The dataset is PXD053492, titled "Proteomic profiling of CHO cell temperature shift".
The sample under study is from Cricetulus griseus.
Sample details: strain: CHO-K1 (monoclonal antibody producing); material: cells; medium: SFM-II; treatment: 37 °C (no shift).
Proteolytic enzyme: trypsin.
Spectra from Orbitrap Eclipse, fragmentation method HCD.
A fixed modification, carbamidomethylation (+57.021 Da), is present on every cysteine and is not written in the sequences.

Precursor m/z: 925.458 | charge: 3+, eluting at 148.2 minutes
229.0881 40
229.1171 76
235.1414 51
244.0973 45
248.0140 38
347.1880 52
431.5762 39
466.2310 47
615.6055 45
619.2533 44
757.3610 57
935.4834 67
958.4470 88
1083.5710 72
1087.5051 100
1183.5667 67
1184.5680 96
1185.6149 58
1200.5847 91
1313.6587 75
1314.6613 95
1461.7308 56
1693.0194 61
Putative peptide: LDASEIQVDETIFLLESYIESTMK
Confidence: high
Runners-up: -
Mods: none
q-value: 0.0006
Neutral mass: 2773.352 Da
Peak annotations:
y4 466.2310
y8 958.4470
y9 1087.5051
y10 1200.5847
y11 1313.6587
b2 229.1171
b7 757.3610
b12 1314.6613
b13 1461.7308
y20-H2O 2+ 1185.6149
b11-H2O 1183.5667
b11-H2O M+1 1184.5680